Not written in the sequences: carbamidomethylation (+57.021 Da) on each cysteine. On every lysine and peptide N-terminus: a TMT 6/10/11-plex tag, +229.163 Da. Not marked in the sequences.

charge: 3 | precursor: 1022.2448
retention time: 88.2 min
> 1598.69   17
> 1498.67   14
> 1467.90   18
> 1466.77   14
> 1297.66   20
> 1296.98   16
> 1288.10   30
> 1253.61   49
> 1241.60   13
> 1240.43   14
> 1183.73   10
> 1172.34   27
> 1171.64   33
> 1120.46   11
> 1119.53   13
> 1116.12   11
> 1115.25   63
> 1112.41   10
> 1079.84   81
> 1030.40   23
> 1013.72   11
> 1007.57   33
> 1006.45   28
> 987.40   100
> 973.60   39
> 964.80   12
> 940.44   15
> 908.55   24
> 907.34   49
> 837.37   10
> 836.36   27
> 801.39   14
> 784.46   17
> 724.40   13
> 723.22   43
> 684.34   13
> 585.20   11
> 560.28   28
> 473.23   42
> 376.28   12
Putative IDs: {"NGALVNAATAGAQETPLHLVALYSPK": 0.99}
Modified residues: only the fixed ones
Formula: C132[13C]8H228N34[15N]2O40
Intensity explained: 68%
Bonds covered: 15 of 25
Organism: Mus musculus
Precursor neutral mass: 3063.713 Da
Labelled peaks: 376.28 y1, 473.23 y2, 723.22 y4, 836.36 y5, 907.34 y6, 1006.45 y7, 1119.53 y8, 1466.77 y11, 784.46 y12++, 1297.66 y23++, 585.20 b4, 684.34 b5, 940.44 b8, 1112.41 b10, 1598.69 b15, 973.60 b18++, 1030.40 b19++, 1079.84 b20++, 1115.25 b21++, 1171.64 b22++, 1253.61 b23++, 560.28 y3 or y8++, 1240.43 y22++ or b12, 724.40 y4 isotope, 837.37 y5 isotope, 1120.46 y8 isotope

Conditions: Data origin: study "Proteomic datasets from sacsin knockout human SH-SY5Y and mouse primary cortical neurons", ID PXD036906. The sample derives from Mus musculus. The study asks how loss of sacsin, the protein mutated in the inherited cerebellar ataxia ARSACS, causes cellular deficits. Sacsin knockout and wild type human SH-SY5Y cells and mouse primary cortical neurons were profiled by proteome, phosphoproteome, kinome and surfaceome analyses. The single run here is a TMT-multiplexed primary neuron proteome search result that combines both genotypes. Proteins were digested with trypsin. Fragmentation | CID. Fragment m/z values are accurate only to about 0.5.